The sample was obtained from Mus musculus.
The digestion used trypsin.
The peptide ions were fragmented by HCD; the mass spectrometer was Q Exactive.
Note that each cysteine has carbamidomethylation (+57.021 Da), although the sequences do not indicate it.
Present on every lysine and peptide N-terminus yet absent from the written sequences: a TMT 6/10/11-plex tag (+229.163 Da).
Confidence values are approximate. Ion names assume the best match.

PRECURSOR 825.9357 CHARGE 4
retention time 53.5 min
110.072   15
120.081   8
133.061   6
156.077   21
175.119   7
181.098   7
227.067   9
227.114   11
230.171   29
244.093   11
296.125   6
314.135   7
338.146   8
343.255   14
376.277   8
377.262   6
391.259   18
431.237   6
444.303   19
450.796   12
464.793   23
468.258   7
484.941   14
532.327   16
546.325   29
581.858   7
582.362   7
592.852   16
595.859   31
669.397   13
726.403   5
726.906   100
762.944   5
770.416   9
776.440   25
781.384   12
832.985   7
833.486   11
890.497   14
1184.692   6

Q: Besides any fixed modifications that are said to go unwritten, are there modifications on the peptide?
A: The answer is no.

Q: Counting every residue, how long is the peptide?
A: Number of residues: 25.

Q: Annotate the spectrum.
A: 156.077 y1 +H; 227.114 y2 +A; 468.258 y4 +IQ; 781.384 y7 +PSE; 391.259 b3^2 +KGH; 464.793 b4^2 +F; 546.325 b5^2 +Y; 595.859 b6^2 +V; 669.397 b7^2 +F; 726.906 b8^2 +D; 484.941 b8^3; 776.440 b9^2 +V; 832.985 b10^2 +L; 890.497 b11^2 +D; 338.146 y3-17; 244.093 int. DQ; 296.125 int. PSE-18; 314.135 int. PSE; 110.072 Imm-H; 120.081 Imm-F; 230.171 tag ion; 833.486 b10^2 M+1

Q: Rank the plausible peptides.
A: KGHFYVFDVLDQDGNIVNPSEIQAH
Probability correct: 99%

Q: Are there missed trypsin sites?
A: 1, located after K1.

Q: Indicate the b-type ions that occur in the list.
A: b3, b4, b5, b6, b7, b8, b9, b10 and b11.